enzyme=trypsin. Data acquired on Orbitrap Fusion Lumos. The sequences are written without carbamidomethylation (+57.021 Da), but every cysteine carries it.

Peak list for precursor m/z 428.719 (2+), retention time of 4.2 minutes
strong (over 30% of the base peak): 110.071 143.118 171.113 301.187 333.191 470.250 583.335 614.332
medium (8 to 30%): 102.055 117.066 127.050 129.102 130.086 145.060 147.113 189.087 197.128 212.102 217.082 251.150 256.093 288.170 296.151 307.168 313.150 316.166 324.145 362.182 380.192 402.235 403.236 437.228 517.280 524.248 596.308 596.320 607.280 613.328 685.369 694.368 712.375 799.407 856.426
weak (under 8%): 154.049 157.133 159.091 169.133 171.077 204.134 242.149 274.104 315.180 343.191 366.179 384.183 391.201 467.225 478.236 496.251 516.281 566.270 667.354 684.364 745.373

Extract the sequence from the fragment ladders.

Precursor m/z = 428.719, charge = 2+, neutral mass = 855.423 Da.

y series, C-terminal end first, starting from the mass of water plus a proton (19.018):
y1 147.113: +128.095 = K
y2 333.191: +186.078 = W
y3 470.250: +137.059 = H
y4 583.335: +113.085 = L/I
y5 712.375: +129.040 = E
y6 799.407: +87.032 = S
Spacing between the final y ion and MH+: 57.02 = G

In the b series, reading runs from the N-terminus and begins at a proton (1.007):
b2 145.060: +144.053 = a mass that would fit G + S
b3 274.104: +129.044 = E
b5 524.248: +250.144 = a mass that would fit H + L/I
Final b -> MH+ less water: 314.17 = a mass that would fit K + W

The matched peptide is GSELHWK, calculated mass 855.424 Da. Telling L from I takes more than these masses.

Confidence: 0.99
Peak assignments: 102.055 is immonium E, 110.071 is immonium H, 117.066 is a2, 127.050 is b2-H2O, 129.102 is y1-H2O, 130.086 is y1-NH3, 145.060 is b2, 147.113 is y1, 159.091 is immonium W, 256.093 is b3-H2O, 274.104 is b3, 315.180 is y2-H2O, 316.166 is y2-NH3, 333.191 is y2, 362.182 is ELH-H2O internal, 380.192 is ELH internal, 391.201 is y6-H2O 2+, 437.228 is LHW internal, 467.225 is SELH internal, 470.250 is y3, 496.251 is a5, 524.248 is b5, 566.270 is ELHW internal, 583.335 is y4, 694.368 is y5-H2O, 712.375 is y5, 799.407 is y6, 856.426 is parent